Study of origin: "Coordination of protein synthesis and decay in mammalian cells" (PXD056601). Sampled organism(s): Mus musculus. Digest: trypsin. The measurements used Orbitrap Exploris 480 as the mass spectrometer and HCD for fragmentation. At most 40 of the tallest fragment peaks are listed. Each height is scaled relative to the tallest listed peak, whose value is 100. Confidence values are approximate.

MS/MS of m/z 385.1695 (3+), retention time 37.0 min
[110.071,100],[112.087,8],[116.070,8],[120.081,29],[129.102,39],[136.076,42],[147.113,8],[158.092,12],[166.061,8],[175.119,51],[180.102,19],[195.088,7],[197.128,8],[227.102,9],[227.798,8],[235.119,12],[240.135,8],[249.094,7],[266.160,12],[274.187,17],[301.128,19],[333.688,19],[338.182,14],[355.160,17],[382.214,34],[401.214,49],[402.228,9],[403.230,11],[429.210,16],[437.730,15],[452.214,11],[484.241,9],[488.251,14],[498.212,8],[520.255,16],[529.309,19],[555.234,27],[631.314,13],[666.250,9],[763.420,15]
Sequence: EKDPEGC[Carbamidomethyl]YR [99%]
Formula: C47H72N14O18S
Precursor error: -0.3 ppm
Matched intensity: 27%
Bond coverage: 4 of 8
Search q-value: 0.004
Organism: Mus musculus
Measured neutral mass: 1152.487 Da
Order not shown by the fragments: E1-E5
What each peak is: y1 (175.12), y2 (338.18), y3 (498.21), y4 (555.23), y1-NH3 (158.09), b2-H2O (240.14), b3-H2O (355.16), b4-H2O (452.21), b4-NH3 2+ (227.10), immonium R-NH3 (112.09), immonium Y (136.08)